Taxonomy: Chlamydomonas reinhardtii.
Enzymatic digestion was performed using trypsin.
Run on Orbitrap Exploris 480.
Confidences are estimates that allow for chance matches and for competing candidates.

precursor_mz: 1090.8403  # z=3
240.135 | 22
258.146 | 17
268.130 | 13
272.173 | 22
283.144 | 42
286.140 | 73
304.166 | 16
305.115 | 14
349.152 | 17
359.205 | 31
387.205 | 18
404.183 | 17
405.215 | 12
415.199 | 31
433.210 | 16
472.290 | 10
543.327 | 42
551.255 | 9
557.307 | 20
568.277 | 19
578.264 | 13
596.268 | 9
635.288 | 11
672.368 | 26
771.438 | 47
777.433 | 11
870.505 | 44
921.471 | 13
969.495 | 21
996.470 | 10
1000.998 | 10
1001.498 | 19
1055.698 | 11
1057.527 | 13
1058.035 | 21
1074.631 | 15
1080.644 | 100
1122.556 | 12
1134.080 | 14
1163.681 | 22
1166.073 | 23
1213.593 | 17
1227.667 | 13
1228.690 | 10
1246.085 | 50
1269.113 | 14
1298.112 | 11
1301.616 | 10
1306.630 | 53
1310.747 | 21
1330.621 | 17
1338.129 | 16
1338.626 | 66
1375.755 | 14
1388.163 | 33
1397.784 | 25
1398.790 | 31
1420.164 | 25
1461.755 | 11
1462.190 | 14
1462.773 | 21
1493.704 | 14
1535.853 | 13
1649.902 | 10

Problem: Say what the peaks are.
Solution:
272.173	y2
359.205	y3
472.290	y4
543.327	y5
672.368	y6
771.438	y7
870.505	y8
1080.644	y10
1227.667	y11
1000.998	y18(2+)
1057.527	y19(2+)
1338.129	y24(2+)
286.140	b3
433.210	b4
596.268	b5
1163.681	y11-CH4SO
1310.747	y12-CH4SO
1397.784	y13-CH4SO
268.130	b3-H2O
415.199	b4-H2O
578.264	b5-H2O
635.288	b6-H2O
258.146	a3
405.215	a4
568.277	a5
304.166	int(GVF)
349.152	int(YGQ)
1001.498	y18(2+)+i
1058.035	y19(2+)+i
1398.790	y13-CH4SO+i

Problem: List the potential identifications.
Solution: EGVFYGQC(cam)SELC(cam)GANHSFM(ox)PIVVEAISPR, confident

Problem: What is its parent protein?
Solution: cytochrome-c oxidase (cox2, Q9AYR9), residues 113 to 141 (not unique: other genes encoding it, 1).